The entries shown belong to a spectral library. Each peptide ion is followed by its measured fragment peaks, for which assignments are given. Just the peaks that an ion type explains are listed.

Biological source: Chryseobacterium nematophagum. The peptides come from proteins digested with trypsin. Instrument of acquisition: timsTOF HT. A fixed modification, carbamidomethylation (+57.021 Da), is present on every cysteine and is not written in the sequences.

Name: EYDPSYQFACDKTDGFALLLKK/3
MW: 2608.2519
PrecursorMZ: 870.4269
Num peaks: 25
265.12 5 a2
390.13 5 b3-H2O
408.14 4 b3
476.21 2 internal PSYQ
574.22 2 b5-H2O
614.46 2 y5
737.28 2 b6-H2O
790.43 2 y14++
864.42 6 prec-H2O+++
889.59 4 y8
1004.60 2 y9
1009.52 3 y17++
1092.57 5 y19-H2O++
1105.66 3 y10
1508.81 4 y13
1726.92 11 y15
1836.96 5 y16-H2O
1854.98 12 y16
2018.06 5 y17
2105.07 8 y18
2184.11 6 y19-H2O
2202.13 100 y19
2299.16 9 y20-H2O
2317.16 49 y20
2609.27 18 prec
Confidence in the match: 99%

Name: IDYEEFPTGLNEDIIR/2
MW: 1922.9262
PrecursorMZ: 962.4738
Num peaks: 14
408.14 8 internal DYE
503.21 8 b4-H2O
537.18 17 internal DYEE
650.27 38 b5
759.40 13 y6
769.34 9 a6
797.33 19 b6
872.48 9 y7
929.50 7 y8
1030.56 10 y9
1127.61 100 y10
1274.68 18 y11
1403.71 6 y12
1695.82 11 y14
Confidence in the match: 99%

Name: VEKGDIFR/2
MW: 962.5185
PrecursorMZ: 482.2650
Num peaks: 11
305.16 2 y2-NH3
435.27 23 y3
511.25 2 b5-H2O
533.28 2 y4-NH3
550.30 16 y4
590.29 5 y5-NH3
607.32 90 y5
718.39 3 y6-NH3
735.42 100 y6
846.45 21 y7-H2O
864.46 36 y7
Confidence in the match: 99%

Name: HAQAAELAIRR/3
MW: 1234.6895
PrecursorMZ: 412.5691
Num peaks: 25
406.56 5 prec-H2O+++
408.20 5 b4
414.75 7 y7++
427.28 8 y3-NH3
444.30 6 y3
479.23 14 b5
498.31 21 y4-NH3
505.30 11 y9-H2O++
515.34 8 y4
549.83 49 y10++
608.28 20 b6
611.40 19 y5-NH3
628.43 9 y5
721.36 6 b7
740.45 21 y6-NH3
757.46 4 y6
792.40 5 b8
811.47 19 y7-NH3
828.50 4 y7
882.51 8 y8-NH3
899.54 22 y8
1010.57 31 y9-NH3
1027.61 50 y9
1098.64 100 y10
1235.70 50 prec
Confidence in the match: 99%

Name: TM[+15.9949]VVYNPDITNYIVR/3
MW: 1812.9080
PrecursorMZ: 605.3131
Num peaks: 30
249.09 6 b2
326.17 2 internal PDI
346.18 2 internal M[+15.9949]VV
348.16 20 b3
379.16 3 internal TNY
387.27 11 y3
391.20 2 internal NYI
419.23 8 a4
429.22 3 b4-H2O
447.23 26 b4
550.33 18 y4
582.30 5 a5
592.28 5 b5-H2O
610.29 16 b5
647.35 9 y5-NH3
660.34 6 b6-CH4SO
664.38 49 y5
704.32 2 internal PDITNY
707.31 10 b6-NH3
724.33 32 b6
747.42 3 y6-H2O
748.40 7 y6-NH3
765.43 100 y6
878.51 53 y7
919.39 5 b8-NH3
920.39 5 b8-NH3 iso1
936.41 3 b8
993.54 14 y8
1072.59 4 y9-H2O
1090.59 10 y9
Confidence in the match: 99%